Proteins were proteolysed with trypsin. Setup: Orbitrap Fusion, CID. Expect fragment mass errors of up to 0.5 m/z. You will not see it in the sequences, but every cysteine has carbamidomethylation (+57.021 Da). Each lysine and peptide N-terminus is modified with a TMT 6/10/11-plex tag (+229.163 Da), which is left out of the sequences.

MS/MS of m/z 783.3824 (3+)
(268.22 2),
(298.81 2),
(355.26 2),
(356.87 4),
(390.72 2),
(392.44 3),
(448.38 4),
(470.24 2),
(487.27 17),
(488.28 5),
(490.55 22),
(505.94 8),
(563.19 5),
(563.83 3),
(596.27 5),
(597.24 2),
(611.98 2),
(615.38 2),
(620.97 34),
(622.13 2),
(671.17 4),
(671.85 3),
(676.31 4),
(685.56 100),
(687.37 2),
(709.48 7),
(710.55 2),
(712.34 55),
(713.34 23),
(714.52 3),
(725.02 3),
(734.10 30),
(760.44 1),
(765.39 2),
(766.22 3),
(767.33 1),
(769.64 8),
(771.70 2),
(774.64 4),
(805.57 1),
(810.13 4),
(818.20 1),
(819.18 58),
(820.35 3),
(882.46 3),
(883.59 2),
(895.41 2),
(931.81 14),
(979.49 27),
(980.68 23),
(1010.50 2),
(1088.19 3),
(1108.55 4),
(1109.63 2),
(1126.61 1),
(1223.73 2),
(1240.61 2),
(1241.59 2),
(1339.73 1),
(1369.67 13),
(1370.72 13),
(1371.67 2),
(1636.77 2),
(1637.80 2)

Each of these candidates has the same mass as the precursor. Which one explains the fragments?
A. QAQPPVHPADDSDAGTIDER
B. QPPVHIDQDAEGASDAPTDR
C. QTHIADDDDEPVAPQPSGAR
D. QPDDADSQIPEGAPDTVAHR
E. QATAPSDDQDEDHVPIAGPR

The answer is C, QTHIADDDDEPVAPQPSGAR. Tally of matched b and y ions: 1 for A, 4 for B, 30 for C, 1 for D and 5 for E.

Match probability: 0.99
Ions assigned: 487.27 [y(5)]; 712.34 [y(7)]; 356.87 [y(7)++]; 392.44 [y(8)++]; 882.46 [y(9)]; 979.49 [y(10)]; 490.55 [y(10)++]; 1108.55 [y(11)]; 1223.73 [y(12)]; 596.27 [b(3)]; 709.48 [b(4)]; 355.26 [b(4)++]; 895.41 [b(6)]; 448.38 [b(6)++]; 1010.50 [b(7)]; 505.94 [b(7)++]; 563.19 [b(8)++]; 1240.61 [b(9)]; 620.97 [b(9)++]; 1369.67 [b(10)]; 685.56 [b(10)++]; 734.10 [b(11)++]; 1636.77 [b(13)]; 819.18 [b(13)++]; 931.81 [b(15)++]; 765.39 [y(8)-H2O]; 676.31 [b(10)-H2O++]; 488.28 [y(5) M+1]; 597.24 [b(3) M+1]; 710.55 [b(4) M+1]; 713.34 [y(7) M+1]; 1109.63 [y(11) M+1]; 1370.72 [b(10) M+1]; 1637.80 [b(13) M+1]